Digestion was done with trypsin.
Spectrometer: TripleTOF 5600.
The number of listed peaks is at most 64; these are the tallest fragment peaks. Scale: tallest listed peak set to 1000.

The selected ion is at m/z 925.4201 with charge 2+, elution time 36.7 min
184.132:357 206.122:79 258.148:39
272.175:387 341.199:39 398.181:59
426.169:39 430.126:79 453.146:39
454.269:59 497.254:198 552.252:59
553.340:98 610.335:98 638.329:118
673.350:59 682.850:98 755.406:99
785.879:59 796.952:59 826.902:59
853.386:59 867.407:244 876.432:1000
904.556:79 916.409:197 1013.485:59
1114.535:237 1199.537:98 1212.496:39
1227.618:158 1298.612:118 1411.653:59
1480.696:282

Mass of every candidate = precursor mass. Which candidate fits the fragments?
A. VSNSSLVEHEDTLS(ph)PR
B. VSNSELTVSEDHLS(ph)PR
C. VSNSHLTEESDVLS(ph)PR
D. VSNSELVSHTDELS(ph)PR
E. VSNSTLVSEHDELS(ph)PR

Pick C, VSNSHLTEESDVLS(ph)PR. The counts of b and y ions that match are 3 for A, 3 for B, 7 for C, 3 for D and 3 for E.

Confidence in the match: very strong, 99%
Labelled peaks:
mz,ion
272.175,y2
341.199,y3-H3PO4
454.269,y4-H3PO4
552.252,y4
553.340,y5-H3PO4
610.335,a6
638.329,b6
682.850,y12-H3PO4++
755.406,y7-H3PO4
826.902,y15-H3PO4++
853.386,y7
876.432,parent-H3PO4++
916.409,parent-H2O++
1013.485,y9-H3PO4
1114.535,y10-H3PO4
1199.537,b11
1212.496,y10
1227.618,y11-H3PO4
1411.653,b13
1480.696,b14-H3PO4